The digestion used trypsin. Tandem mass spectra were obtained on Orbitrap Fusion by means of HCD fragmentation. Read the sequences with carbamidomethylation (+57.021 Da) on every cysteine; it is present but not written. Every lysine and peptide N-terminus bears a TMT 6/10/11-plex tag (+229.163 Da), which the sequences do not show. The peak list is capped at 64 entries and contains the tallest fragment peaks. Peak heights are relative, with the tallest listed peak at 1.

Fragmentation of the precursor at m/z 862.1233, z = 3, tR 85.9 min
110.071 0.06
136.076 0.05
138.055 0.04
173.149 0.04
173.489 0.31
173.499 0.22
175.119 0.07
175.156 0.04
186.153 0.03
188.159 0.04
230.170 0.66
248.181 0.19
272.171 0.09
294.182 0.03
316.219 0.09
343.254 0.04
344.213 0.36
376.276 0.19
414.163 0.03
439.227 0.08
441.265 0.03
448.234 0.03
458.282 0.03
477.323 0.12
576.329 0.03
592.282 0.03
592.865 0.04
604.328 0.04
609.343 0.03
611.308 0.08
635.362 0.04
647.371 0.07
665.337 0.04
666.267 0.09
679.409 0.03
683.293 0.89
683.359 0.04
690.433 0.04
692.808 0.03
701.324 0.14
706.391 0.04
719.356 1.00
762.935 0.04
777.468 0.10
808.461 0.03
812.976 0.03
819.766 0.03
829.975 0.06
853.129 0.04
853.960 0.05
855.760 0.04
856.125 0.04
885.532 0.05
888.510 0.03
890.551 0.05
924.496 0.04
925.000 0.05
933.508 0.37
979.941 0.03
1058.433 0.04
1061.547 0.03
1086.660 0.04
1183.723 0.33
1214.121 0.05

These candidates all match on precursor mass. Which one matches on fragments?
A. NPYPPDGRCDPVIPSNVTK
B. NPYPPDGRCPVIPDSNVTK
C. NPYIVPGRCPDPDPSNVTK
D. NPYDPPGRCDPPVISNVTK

NPYDPPGRCDPPVISNVTK, listed as D.

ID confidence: 99%
Matched peaks: Imm-Y at 136.076; whole tag at 230.170; int. PPV at 294.182; a1 at 316.219; b1 at 344.213; y1 at 376.276; b2 at 441.265; y2 at 477.323; a3 at 576.329; b3 at 604.328; int. PPGRCD at 683.293; y4 at 690.433; b10-NH3++ at 692.808; b10++ at 701.324; b4 at 719.356; y5 at 777.468; p-H2O+++ at 856.125; y6 at 890.551; y15-H2O++ at 924.496; y15-NH3++ at 925.000; y15++ at 933.508; y9 at 1183.723